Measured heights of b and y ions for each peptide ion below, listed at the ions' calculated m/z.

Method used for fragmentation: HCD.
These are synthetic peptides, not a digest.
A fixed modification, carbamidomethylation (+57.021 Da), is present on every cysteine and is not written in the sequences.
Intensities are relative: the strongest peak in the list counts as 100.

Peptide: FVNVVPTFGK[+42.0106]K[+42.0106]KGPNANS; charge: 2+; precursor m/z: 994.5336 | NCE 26
MZ 247.144 INT 4 b2
MZ 361.187 INT 25 b3
MZ 460.255 INT 53 b4
MZ 559.247 INT 2 y6
MZ 559.324 INT 21 b5
MZ 687.342 INT 7 y7
MZ 715.375 INT 25 y13++
MZ 764.910 INT 4 y14++
MZ 857.448 INT 4 y8
MZ 1027.553 INT 2 y9
MZ 1084.575 INT 7 y10
MZ 1231.643 INT 4 y11
MZ 1332.691 INT 3 y12
MZ 1429.743 INT 100 y13
MZ 1528.812 INT 10 y14

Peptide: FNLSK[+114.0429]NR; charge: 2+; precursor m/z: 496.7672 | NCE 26
MZ 175.119 INT 7 y1
MZ 262.119 INT 86 b2
MZ 289.162 INT 13 y2
MZ 366.212 INT 12 y5++
MZ 375.203 INT 10 b3
MZ 423.233 INT 12 y6++
MZ 462.235 INT 3 b4
MZ 531.300 INT 26 y3
MZ 618.332 INT 100 y4
MZ 731.416 INT 94 y5
MZ 845.459 INT 25 y6

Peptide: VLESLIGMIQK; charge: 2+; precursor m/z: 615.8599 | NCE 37
MZ 147.113 INT 64 y1
MZ 213.160 INT 100 b2
MZ 275.171 INT 32 y2
MZ 388.255 INT 37 y3
MZ 519.296 INT 17 y4
MZ 576.317 INT 76 y5
MZ 689.401 INT 37 y6
MZ 802.486 INT 13 y7
MZ 889.518 INT 31 y8
MZ 1018.560 INT 32 y9

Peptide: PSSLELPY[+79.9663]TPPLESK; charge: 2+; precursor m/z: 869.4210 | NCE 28
MZ 147.113 INT 1 y1
MZ 185.092 INT 4 b2
MZ 234.145 INT 6 y2
MZ 272.124 INT 8 b3
MZ 363.187 INT 3 y3
MZ 385.208 INT 7 b4
MZ 514.251 INT 33 b5
MZ 556.257 INT 11 y9++
MZ 573.324 INT 4 y5
MZ 612.799 INT 6 y10++
MZ 627.335 INT 34 b6
MZ 670.377 INT 37 y6
MZ 771.425 INT 7 y7
MZ 967.417 INT 2 b8
MZ 1014.454 INT 4 y8
MZ 1068.465 INT 6 b9
MZ 1111.507 INT 100 y9
MZ 1224.591 INT 31 y10
MZ 1353.634 INT 6 y11
MZ 1466.718 INT 2 y12
MZ 1504.697 INT 2 b13
MZ 1553.750 INT 2 y13
MZ 1640.782 INT 1 y14

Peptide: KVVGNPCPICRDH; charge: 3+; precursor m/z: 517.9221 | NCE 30
MZ 156.077 INT 27 y1
MZ 228.171 INT 10 b2
MZ 271.104 INT 1 y2
MZ 294.121 INT 4 y4++
MZ 298.182 INT 45 b6++
MZ 327.239 INT 11 b3
MZ 378.197 INT 4 b7++
MZ 384.261 INT 2 b4
MZ 399.190 INT 36 y6++
MZ 427.205 INT 4 y3
MZ 479.205 INT 4 y7++
MZ 498.303 INT 43 b5
MZ 527.732 INT 54 y8++
MZ 584.753 INT 5 y9++
MZ 587.235 INT 28 y4
MZ 595.356 INT 11 b6
MZ 613.264 INT 16 y10++
MZ 662.798 INT 50 y11++
MZ 700.320 INT 8 y5
MZ 712.332 INT 22 y12++
MZ 755.387 INT 12 b7
MZ 797.372 INT 100 y6
MZ 957.403 INT 3 y7
MZ 1054.456 INT 6 y8

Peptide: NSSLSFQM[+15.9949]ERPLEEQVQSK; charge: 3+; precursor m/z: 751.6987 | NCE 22
MZ 202.082 INT 26 b2
MZ 234.145 INT 3 y2
MZ 289.114 INT 11 b3
MZ 362.203 INT 1 y3
MZ 402.198 INT 4 b4
MZ 489.230 INT 5 b5
MZ 529.280 INT 3 y9++
MZ 598.772 INT 3 b10++
MZ 607.330 INT 5 y10++
MZ 671.852 INT 7 y11++
MZ 718.373 INT 3 y6
MZ 745.369 INT 16 y12++
MZ 809.399 INT 21 y13++
MZ 847.416 INT 1 y7
MZ 882.933 INT 36 y14++
MZ 926.449 INT 100 y15++
MZ 982.991 INT 47 y16++
MZ 1026.507 INT 48 y17++
MZ 1057.552 INT 5 y9
MZ 1070.023 INT 4 y18++

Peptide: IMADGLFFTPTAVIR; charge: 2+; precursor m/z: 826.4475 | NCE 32
MZ 175.119 INT 9 y1
MZ 245.132 INT 23 b2
MZ 288.203 INT 5 y2
MZ 316.169 INT 5 b3
MZ 387.271 INT 2 y3
MZ 431.196 INT 4 b4
MZ 458.309 INT 2 y4
MZ 488.217 INT 13 b5
MZ 559.356 INT 1 y5
MZ 601.301 INT 3 b6
MZ 656.409 INT 42 y6
MZ 748.370 INT 2 b7
MZ 757.457 INT 40 y7
MZ 904.525 INT 74 y8
MZ 1051.594 INT 100 y9
MZ 1164.678 INT 11 y10
MZ 1221.699 INT 24 y11
MZ 1336.726 INT 18 y12
MZ 1407.763 INT 24 y13
MZ 1538.804 INT 1 y14

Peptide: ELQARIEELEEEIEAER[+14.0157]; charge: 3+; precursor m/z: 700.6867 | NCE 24
MZ 189.135 INT 9 y1
MZ 243.134 INT 17 b2
MZ 316.174 INT 9 y5++
MZ 318.177 INT 13 y2
MZ 371.193 INT 2 b3
MZ 380.695 INT 3 y6++
MZ 389.214 INT 44 y3
MZ 420.732 INT 2 b7++
MZ 445.217 INT 10 y7++
MZ 485.254 INT 19 b8++
MZ 509.738 INT 7 y8++
MZ 518.257 INT 100 y4
MZ 541.796 INT 23 b9++
MZ 566.280 INT 8 y9++
MZ 598.331 INT 3 b5
MZ 606.317 INT 36 b10++
MZ 631.341 INT 67 y5
MZ 670.838 INT 42 b11++
MZ 695.323 INT 2 y11++
MZ 711.415 INT 5 b6
MZ 735.360 INT 50 b12++
MZ 760.384 INT 55 y6
MZ 791.902 INT 9 b13++
MZ 829.915 INT 5 y13++
MZ 840.457 INT 15 b7
MZ 856.423 INT 9 b14++
MZ 865.434 INT 19 y14++
MZ 889.426 INT 59 y7
MZ 929.463 INT 34 y15++
MZ 969.500 INT 38 b8
MZ 1018.469 INT 32 y8
MZ 1082.584 INT 31 b9
MZ 1131.553 INT 6 y9
MZ 1211.627 INT 26 b10
MZ 1340.669 INT 8 b11
MZ 1469.712 INT 13 b12

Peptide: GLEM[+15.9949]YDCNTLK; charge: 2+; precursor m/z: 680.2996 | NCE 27
MZ 147.113 INT 20 y1
MZ 171.113 INT 41 b2
MZ 260.197 INT 11 y2
MZ 300.155 INT 25 b3
MZ 361.245 INT 9 y3
MZ 447.191 INT 16 b4
MZ 457.208 INT 8 y7++
MZ 475.287 INT 10 y4
MZ 530.726 INT 21 y8++
MZ 595.247 INT 28 y9++
MZ 610.254 INT 6 b5
MZ 635.318 INT 31 y5
MZ 651.789 INT 10 y10++
MZ 725.281 INT 3 b6
MZ 750.345 INT 66 y6
MZ 913.408 INT 100 y7
MZ 1060.444 INT 53 y8
MZ 1100.402 INT 1 b9
MZ 1189.486 INT 28 y9

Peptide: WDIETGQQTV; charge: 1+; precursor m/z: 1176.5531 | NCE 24
MZ 302.114 INT 3 b2
MZ 347.193 INT 10 y3
MZ 415.198 INT 21 b3
MZ 475.251 INT 12 y4
MZ 532.273 INT 13 y5
MZ 544.240 INT 15 b4
MZ 633.320 INT 64 y6
MZ 645.288 INT 26 b5
MZ 702.309 INT 10 b6
MZ 762.363 INT 29 y7
MZ 830.368 INT 72 b7
MZ 875.447 INT 23 y8
MZ 958.427 INT 100 b8
MZ 1059.474 INT 73 b9

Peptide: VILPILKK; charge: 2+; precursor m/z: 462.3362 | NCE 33
MZ 147.113 INT 7 y1
MZ 213.160 INT 84 b2
MZ 275.208 INT 20 y2
MZ 299.718 INT 23 y5++
MZ 326.244 INT 4 b3
MZ 356.260 INT 10 y6++
MZ 388.292 INT 22 y3
MZ 501.376 INT 8 y4
MZ 598.429 INT 100 y5
MZ 711.513 INT 72 y6
MZ 824.597 INT 11 y7

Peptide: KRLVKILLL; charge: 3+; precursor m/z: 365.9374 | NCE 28
MZ 132.102 INT 100 y1
MZ 245.186 INT 15 y2
MZ 285.203 INT 2 b2
MZ 369.771 INT 42 b6++
MZ 426.313 INT 70 b7++
MZ 482.855 INT 34 b8++
MZ 497.356 INT 18 b4
MZ 625.451 INT 27 b5
MZ 738.535 INT 40 b6
MZ 851.619 INT 18 b7

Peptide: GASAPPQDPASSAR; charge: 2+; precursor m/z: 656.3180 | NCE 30
MZ 129.066 INT 1 b2
MZ 216.098 INT 5 b3
MZ 287.135 INT 2 b4
MZ 384.188 INT 2 b5
MZ 464.728 INT 6 y9++
MZ 513.254 INT 100 y10++
MZ 548.773 INT 3 y11++
MZ 588.310 INT 12 y6
MZ 703.337 INT 2 y7
MZ 831.396 INT 1 y8
MZ 928.448 INT 13 y9
MZ 1025.501 INT 31 y10